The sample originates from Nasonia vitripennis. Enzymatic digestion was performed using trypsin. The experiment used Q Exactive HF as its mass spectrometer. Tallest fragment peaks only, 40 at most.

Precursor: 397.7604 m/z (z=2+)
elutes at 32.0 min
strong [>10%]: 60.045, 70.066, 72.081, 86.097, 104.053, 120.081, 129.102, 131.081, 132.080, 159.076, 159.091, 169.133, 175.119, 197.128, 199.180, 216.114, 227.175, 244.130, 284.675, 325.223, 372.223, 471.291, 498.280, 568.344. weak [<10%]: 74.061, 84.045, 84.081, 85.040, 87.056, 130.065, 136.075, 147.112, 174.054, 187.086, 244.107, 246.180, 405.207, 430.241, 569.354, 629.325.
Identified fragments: 244.130 y2 +PQ, 372.223 y3 +K, 471.291 y4 +V, 568.344 y5 +P, 284.675 y5²⁺, 227.175 b2 +LL, 199.180 a2, 169.133 internal-PV-CO, 197.128 internal-PV, 325.223 internal-PVK, 70.066 P immonium, 72.081 V immonium, 84.045 Q-NH3 immonium, 84.081 K-NH3 immonium, 86.097 L/I immonium
Best match: LLPVKPQ, 0.70; IIPNLPK, 0.20
Another sequence also explains some of the peaks.